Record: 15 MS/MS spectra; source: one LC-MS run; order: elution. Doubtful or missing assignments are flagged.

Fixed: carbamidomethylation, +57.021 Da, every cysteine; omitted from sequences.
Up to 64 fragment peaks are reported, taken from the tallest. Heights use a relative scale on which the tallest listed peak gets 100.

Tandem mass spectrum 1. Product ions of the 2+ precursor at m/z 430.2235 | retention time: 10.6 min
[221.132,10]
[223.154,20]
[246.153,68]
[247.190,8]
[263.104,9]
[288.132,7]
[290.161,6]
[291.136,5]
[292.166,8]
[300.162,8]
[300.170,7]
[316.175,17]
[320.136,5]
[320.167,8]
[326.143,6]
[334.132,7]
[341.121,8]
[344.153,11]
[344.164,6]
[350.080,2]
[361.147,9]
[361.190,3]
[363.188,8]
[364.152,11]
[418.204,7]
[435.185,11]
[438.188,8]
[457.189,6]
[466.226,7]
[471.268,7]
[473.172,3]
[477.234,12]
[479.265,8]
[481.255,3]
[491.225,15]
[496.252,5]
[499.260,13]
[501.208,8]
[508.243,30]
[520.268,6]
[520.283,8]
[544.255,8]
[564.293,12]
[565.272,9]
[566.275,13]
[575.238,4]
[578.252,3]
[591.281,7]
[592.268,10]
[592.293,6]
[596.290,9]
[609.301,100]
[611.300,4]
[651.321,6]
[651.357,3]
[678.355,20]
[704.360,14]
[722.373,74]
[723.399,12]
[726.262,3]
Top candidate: HITFDAR
Match confidence: probable, 85%
Other possibilities: something else (unlikely, 15%)
Matched peaks:
246.153  y2
508.243  y4
722.373  y6
499.260  b4
344.153  y3-NH3
491.225  y4-NH3
591.281  y5-H2O
592.268  y5-NH3
704.360  y6-H2O
481.255  b4-H2O
223.154  a2
471.268  a4
435.185  internal-TFDA

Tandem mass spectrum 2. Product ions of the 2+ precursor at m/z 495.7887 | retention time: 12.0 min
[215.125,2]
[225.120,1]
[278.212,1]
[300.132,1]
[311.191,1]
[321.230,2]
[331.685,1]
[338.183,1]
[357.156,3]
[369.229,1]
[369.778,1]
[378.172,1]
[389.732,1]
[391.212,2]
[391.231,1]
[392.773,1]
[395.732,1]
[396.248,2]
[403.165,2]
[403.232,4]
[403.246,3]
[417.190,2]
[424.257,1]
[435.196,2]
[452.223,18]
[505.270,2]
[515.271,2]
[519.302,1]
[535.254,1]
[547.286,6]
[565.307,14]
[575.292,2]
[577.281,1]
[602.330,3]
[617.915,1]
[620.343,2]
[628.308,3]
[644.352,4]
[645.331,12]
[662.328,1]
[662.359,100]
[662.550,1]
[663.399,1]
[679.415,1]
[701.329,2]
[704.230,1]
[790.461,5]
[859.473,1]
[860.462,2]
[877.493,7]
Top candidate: LSKPLGYGR
Match confidence: probable, 90%
Matched peaks:
452.223  y4
565.307  y5
662.359  y6
331.685  y6^2+
790.461  y7
395.732  y7^2+
877.493  y8
378.172  y3-NH3
435.196  y4-NH3
645.331  y6-NH3
859.473  y8-H2O
860.462  y8-NH3

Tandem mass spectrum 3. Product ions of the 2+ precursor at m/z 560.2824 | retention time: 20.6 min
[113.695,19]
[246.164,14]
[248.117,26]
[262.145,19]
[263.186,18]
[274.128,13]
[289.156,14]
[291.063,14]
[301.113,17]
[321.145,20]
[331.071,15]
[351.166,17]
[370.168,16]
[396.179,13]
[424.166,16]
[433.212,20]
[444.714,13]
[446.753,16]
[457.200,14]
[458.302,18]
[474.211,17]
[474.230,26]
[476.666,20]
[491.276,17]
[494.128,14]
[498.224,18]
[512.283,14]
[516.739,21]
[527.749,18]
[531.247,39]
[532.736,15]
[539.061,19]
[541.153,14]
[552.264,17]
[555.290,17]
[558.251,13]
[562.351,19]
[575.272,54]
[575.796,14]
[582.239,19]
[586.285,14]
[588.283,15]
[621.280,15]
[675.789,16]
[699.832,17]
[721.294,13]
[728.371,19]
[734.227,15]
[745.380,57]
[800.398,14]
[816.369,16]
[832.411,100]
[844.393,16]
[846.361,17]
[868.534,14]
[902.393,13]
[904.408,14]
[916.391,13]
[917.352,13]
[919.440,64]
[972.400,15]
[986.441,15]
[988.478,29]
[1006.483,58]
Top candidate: LSSSGLTPDSR
Match confidence: probable, 90%
Matched peaks:
262.145  y2
474.230  y4
575.272  y5
745.380  y7
832.411  y8
919.440  y9
1006.483  y10
457.200  y4-NH3
558.251  y5-NH3
728.371  y7-NH3
988.478  y10-H2O

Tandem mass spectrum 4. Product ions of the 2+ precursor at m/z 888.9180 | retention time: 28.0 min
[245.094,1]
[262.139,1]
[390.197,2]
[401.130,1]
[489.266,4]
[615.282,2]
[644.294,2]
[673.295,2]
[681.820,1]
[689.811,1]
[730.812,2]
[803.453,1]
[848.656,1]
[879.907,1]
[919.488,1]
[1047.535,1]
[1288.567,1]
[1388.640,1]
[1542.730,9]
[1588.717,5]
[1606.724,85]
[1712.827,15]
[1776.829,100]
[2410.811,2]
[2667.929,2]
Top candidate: GLPM(ox)EADEDKSVVQDK
Match confidence: confident, 99%
Matched peaks:
262.139  y2
390.197  y3
489.266  y4
803.453  y7
1047.535  y9
681.820  y12^2+
1606.724  y14
615.282  b6
1288.567  b12
1542.730  y14-CH4SO
1588.717  y14-H2O
879.907  precursor-H2O^2+
1776.829  precursor
245.094  internal-PM(ox)

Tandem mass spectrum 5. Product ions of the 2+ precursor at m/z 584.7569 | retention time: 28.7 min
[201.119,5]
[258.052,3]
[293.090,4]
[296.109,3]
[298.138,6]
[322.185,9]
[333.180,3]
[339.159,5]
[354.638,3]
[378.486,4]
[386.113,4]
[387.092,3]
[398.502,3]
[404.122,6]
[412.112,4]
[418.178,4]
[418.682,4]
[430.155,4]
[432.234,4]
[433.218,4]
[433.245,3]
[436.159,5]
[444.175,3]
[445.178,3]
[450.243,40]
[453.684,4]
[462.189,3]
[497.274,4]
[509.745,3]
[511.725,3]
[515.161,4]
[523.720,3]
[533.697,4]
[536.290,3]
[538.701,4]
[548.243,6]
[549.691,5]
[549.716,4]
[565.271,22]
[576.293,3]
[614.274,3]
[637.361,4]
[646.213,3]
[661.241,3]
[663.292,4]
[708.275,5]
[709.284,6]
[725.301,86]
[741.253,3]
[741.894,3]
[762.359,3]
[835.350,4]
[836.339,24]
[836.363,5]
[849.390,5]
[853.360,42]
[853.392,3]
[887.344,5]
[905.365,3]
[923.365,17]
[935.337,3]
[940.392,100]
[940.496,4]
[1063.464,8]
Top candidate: DLSQCDQFR
Match confidence: confident, 99%
Matched peaks:
322.185  y2
450.243  y3
565.271  y4
725.301  y5
853.360  y6
940.392  y7
432.234  y3-H2O
433.218  y3-NH3
548.243  y4-NH3
708.275  y5-NH3
354.638  y5-NH3^2+
835.350  y6-H2O
836.339  y6-NH3
418.178  y6-H2O^2+
923.365  y7-NH3
462.189  y7-NH3^2+
298.138  b3-H2O
404.122  internal-QCD

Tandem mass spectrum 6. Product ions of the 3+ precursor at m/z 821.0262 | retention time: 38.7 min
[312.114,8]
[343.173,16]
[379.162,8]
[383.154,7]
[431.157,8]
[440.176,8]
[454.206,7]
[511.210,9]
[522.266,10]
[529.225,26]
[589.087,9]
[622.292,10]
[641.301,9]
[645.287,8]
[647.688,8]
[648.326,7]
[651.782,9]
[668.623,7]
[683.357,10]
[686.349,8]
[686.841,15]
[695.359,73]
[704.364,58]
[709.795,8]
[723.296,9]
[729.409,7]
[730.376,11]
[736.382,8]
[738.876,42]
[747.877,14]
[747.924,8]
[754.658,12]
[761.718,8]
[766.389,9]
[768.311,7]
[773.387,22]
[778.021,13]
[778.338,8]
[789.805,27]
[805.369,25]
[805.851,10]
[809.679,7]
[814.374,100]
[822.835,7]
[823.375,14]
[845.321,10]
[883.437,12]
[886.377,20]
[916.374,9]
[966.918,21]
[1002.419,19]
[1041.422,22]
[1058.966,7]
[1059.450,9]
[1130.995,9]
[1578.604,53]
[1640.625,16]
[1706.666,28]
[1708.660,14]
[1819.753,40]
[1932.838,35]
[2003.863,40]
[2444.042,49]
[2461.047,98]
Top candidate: EAEQALLQCCDKEDHAECVR
Match confidence: probable, 90%
Matched peaks:
886.377  y7
709.795  y11^2+
1578.604  y12
789.805  y12^2+
1706.666  y13
1819.753  y14
1932.838  y15
966.918  y15^2+
2003.863  y16
1130.995  y18^2+
529.225  b5
883.437  b8
845.321  y13-NH3^2+
312.114  b3-H2O
440.176  b4-H2O
511.210  b5-H2O
2461.047  precursor

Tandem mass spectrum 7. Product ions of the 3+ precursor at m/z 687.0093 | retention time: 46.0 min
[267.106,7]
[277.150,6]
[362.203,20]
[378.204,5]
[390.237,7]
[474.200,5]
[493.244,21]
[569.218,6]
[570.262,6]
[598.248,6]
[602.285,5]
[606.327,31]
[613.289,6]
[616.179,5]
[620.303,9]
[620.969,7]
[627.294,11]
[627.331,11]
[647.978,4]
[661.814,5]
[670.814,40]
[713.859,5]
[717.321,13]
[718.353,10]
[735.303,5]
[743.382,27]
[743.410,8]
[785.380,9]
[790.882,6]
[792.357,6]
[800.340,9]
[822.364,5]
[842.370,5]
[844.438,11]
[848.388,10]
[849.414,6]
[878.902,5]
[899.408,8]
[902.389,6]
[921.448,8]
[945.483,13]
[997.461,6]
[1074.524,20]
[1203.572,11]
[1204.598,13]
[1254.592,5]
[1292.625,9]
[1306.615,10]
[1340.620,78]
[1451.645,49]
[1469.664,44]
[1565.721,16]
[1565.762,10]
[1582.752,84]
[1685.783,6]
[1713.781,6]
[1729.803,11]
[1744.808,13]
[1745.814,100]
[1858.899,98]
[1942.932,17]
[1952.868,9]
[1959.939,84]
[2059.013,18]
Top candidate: VTLYLEHEETTHLMSQK
Match confidence: confident, 99%
Matched peaks:
362.203  y3
493.244  y4
606.327  y5
743.382  y6
844.438  y7
945.483  y8
1074.524  y9
1203.572  y10
602.285  y10^2+
1340.620  y11
670.814  y11^2+
1469.664  y12
1582.752  y13
1745.814  y14
1858.899  y15
620.303  y15^3+
1959.939  y16
849.414  b14^2+
661.814  y11-H2O^2+
1451.645  y12-H2O
1565.721  y13-NH3
921.448  y15-NH3^2+
1942.932  y16-NH3
718.353  b12-H2O^2+
2059.013  precursor
267.106  internal-EH
378.204  internal-TLY
390.237  internal-LYL

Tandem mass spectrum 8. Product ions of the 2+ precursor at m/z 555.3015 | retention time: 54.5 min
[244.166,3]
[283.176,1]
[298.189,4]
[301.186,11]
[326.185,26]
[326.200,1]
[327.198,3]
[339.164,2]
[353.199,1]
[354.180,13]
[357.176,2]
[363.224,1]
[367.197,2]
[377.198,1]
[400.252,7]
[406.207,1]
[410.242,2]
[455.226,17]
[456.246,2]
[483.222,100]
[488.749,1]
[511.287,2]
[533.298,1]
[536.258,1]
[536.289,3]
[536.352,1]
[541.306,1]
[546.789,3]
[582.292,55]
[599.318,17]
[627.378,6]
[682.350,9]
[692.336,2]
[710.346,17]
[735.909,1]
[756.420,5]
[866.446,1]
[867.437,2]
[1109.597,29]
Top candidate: FLGTGFSVGPK
Match confidence: unlikely, 35%
Other possibilities: something else (likely, 65%)
Matched peaks:
244.166  y2
301.186  y3
400.252  y4
710.346  b7
866.446  b9
283.176  y3-H2O
692.336  b7-H2O
682.350  a7
546.789  precursor-NH3^2+
1109.597  precursor

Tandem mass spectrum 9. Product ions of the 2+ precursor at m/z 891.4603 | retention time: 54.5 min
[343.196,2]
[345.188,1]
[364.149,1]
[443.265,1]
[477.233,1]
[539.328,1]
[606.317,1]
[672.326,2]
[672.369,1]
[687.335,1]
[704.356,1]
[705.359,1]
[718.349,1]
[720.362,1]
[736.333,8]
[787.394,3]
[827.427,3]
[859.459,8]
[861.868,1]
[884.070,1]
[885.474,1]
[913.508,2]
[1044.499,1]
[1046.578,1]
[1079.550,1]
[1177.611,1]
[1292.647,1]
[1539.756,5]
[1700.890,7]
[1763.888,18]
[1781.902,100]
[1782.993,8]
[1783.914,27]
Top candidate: QLTFDVTLKPM(ox)ETSR
Match confidence: probable, 90%
Matched peaks:
736.333  y6
1177.611  y10
1292.647  y11
720.362  y12^2+
827.427  y14^2+
343.196  b3
704.356  b6
1046.578  b9
345.188  y3-H2O
672.326  y6-CH4SO
913.508  y8-CH4SO
687.335  b6-NH3
787.394  b7-H2O
859.459  precursor-CH4SO^2+
1781.902  precursor

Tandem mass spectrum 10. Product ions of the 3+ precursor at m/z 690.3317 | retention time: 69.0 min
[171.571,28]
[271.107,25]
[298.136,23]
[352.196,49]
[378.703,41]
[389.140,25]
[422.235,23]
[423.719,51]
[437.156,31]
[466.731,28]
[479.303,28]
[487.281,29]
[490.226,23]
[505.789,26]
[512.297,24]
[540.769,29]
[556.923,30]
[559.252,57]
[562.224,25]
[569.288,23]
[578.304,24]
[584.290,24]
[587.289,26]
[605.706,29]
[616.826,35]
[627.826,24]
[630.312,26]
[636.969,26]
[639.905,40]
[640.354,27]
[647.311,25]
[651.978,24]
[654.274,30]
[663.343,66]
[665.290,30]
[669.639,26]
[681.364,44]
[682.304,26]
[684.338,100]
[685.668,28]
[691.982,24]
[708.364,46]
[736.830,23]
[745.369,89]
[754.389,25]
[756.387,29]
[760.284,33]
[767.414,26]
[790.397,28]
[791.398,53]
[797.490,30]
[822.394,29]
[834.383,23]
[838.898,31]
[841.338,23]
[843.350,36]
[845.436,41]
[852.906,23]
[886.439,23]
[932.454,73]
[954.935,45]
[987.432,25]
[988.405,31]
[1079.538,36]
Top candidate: QTM(ox)NAESVIFSHFTVDAR
Match confidence: possible, 50%
Other possibilities: something else (possible, 50%)
Matched peaks:
708.364  y6
845.436  y7
932.454  y8
466.731  y8^2+
1079.538  y9
754.389  y13^2+
562.224  b5
745.369  y13-H2O^2+
760.284  b7-H2O
684.338  precursor-H2O^3+

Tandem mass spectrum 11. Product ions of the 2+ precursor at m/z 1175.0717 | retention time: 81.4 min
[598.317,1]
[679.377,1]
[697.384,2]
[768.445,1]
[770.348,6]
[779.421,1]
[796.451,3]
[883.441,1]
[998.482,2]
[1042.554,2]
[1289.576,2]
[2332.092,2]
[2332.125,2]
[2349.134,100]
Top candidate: GQGILEVVTYYNELPEMHEK
Match confidence: probable, 90%
Matched peaks:
770.348  y6
1289.576  y10
598.317  b6
697.384  b7
796.451  b8
679.377  b7-H2O
779.421  b8-NH3
1042.554  b10-H2O
2349.134  precursor

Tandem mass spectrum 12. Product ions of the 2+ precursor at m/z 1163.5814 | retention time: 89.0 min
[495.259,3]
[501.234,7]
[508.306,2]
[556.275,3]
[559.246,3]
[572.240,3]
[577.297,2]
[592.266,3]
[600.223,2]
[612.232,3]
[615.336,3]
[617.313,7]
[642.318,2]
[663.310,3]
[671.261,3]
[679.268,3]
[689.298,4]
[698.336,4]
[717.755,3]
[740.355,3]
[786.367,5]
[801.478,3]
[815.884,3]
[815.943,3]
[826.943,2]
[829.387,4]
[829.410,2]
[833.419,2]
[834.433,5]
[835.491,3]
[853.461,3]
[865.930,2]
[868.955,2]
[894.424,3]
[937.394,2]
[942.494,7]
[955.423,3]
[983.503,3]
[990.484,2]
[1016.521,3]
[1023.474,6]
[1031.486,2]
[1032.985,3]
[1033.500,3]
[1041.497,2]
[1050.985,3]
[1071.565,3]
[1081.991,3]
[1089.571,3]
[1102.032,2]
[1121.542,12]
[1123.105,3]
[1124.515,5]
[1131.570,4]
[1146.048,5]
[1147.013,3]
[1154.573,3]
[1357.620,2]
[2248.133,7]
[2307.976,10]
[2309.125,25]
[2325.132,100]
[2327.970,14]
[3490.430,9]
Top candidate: SVNEALTNLFITEEDYQALR
Match confidence: probable, 90%
Matched peaks:
894.424  y7
1023.474  y8
1124.515  y9
501.234  b5
829.410  b8
942.494  b9
1089.571  b10
698.336  b7-NH3
1071.565  b10-H2O
1154.573  precursor-H2O^2+

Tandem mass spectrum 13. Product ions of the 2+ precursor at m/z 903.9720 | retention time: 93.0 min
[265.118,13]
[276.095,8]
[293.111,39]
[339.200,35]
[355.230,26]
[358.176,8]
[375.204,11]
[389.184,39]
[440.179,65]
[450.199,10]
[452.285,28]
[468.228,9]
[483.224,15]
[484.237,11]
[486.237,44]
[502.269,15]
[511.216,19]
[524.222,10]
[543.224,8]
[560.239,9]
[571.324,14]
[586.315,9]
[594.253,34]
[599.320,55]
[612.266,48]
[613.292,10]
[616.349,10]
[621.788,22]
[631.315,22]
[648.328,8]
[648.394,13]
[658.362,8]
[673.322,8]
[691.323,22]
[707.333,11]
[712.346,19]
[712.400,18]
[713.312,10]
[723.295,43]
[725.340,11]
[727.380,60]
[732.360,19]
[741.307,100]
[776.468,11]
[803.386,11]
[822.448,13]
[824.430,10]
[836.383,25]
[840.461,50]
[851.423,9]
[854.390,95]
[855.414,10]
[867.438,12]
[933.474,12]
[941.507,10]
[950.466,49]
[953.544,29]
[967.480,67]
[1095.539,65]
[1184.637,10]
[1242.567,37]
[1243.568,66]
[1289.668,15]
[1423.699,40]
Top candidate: SQQNLRLIEM(ox)RM(ox)QK
Match confidence: unlikely, 30%
Other possibilities: something else (likely, 70%)
Matched peaks:
725.340  y5
854.390  y6
967.480  y7
484.237  y7^2+
727.380  b6
840.461  b7
953.544  b8
836.383  y6-H2O
822.448  b7-H2O

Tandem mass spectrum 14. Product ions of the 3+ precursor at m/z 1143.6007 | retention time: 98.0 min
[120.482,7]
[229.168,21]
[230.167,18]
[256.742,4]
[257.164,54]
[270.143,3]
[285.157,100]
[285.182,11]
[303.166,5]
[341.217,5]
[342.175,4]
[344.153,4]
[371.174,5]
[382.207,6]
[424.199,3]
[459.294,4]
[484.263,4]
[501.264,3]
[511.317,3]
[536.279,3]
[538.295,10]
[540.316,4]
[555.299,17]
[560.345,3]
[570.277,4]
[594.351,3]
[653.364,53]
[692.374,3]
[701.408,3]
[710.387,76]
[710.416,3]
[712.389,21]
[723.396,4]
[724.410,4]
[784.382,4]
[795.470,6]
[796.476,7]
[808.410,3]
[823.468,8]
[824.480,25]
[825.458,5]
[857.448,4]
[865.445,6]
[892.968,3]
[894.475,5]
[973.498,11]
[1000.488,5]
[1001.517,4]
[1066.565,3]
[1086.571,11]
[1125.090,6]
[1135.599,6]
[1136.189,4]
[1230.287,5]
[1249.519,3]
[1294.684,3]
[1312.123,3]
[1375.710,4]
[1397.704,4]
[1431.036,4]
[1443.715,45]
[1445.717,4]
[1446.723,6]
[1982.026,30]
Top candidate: no reliable match

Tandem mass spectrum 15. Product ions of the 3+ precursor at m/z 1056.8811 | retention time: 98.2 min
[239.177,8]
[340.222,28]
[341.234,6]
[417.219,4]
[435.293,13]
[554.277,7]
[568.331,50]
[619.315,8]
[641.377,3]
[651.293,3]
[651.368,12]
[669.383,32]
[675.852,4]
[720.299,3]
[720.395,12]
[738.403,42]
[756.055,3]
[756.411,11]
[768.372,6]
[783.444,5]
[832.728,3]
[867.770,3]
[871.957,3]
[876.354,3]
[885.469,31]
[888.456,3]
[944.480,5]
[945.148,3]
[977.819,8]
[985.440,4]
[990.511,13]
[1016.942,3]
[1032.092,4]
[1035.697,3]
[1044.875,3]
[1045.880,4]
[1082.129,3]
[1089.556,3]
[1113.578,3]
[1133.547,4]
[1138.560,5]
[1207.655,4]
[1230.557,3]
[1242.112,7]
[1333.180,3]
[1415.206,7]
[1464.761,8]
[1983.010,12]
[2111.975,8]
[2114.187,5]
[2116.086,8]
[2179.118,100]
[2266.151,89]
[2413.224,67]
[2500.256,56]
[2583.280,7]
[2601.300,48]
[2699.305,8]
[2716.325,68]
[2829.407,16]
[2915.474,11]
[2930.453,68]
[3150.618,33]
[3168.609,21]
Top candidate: not identified

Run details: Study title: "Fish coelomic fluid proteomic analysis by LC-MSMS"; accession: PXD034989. Digestion enzyme: trypsin. Run on timsTOF Pro.